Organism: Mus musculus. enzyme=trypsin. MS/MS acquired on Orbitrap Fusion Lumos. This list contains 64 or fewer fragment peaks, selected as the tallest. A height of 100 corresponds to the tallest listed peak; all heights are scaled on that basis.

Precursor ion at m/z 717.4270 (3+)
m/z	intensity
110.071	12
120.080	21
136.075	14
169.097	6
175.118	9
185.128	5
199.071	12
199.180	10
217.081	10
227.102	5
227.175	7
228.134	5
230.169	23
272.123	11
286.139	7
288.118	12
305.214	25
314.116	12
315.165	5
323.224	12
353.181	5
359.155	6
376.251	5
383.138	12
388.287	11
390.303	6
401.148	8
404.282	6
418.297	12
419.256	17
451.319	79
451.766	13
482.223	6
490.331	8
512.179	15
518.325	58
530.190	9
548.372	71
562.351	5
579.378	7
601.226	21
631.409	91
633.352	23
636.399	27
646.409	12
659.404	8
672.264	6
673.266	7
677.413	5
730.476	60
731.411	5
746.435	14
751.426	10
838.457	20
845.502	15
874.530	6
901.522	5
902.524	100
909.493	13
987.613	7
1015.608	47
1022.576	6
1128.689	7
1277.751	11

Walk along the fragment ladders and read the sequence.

The neutral mass calculated from the precursor m/z 717.4270 and charge 3+ is 2149.259 Da.

Start at 19.018 (water plus a proton) and follow the y series from the C-terminus:
y1 451.319: +432.301 = K(+304.21)
y2 579.378: +128.059 = Q
y3 636.399: +57.021 = G
y4 751.426: +115.027 = D
y5 838.457: +87.031 = S
y6 909.493: +71.036 = A
y7 1022.576: +113.083 = L/I
Spacing between the final y ion and MH+: 1127.69 = a stretch of undetermined residues

b series (read from the N-terminus; start 1.007, a proton):
b1 419.256: +418.249 = N with the terminal +304.21
b2 518.325: +99.069 = V
b3 631.409: +113.084 = L/I
b4 730.476: +99.067 = V
b5 845.502: +115.026 = perhaps D
b6 902.524: +57.022 = G
b7 1015.608: +113.084 = L/I
b8 1128.689: +113.081 = L/I

That gives [+304.2071]-NVLV{115.026}GLLLASDGQK[+304.2071]; these steps do not settle the rest. Any L could be I.

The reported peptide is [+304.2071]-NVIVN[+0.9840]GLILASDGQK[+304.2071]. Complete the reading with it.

Gap 115.026 -> N[+0.9840] (115.027)
The peptide's calculated mass is 2149.260 Da.

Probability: 99%
Interpreted peaks:
185.128: int. LA
199.180: int. LI-CO
227.175: int. LI
272.123: int. VN[+0.9840]G
286.139: int. N[+0.9840]GL
305.214: cleaved tag
419.256: b1
451.319: y1
490.331: a2
518.325: b2
562.351: y2-NH3
579.378: y2
631.409: b3
636.399: y3
730.476: b4
751.426: y4
838.457: y5
845.502: b5
874.530: a6
902.524: b6
909.493: y6
987.613: a7
1015.608: b7
1022.576: y7
1128.689: b8